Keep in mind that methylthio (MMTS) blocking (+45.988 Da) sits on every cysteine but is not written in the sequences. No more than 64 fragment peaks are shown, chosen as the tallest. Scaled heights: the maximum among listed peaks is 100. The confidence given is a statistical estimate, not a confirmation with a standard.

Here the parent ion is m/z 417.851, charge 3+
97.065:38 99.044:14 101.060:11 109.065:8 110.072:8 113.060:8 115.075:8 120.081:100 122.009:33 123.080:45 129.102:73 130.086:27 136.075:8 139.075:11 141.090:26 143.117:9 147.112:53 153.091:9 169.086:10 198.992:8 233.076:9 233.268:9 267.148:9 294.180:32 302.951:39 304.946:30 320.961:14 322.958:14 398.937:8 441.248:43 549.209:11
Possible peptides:
1. KVDGCCIFFK (prob. 0.90)
Modified residues: only the fixed ones; Matched intensity: 47%; Bonds covered: 4 of 9; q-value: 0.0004; Order not fixed by the main ion series: K1-C5, C6-I7
Annotation: 120.081 = Imm-F; 129.102 = y1-H2O; 130.086 = y1-NH3; 147.112 = y1; 294.180 = y2; 441.248 = y3; 549.209 = b5

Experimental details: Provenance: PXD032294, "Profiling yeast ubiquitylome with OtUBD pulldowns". The sample was prepared from Saccharomyces cerevisiae. Digest: trypsin. Spectra were acquired on Q Exactive.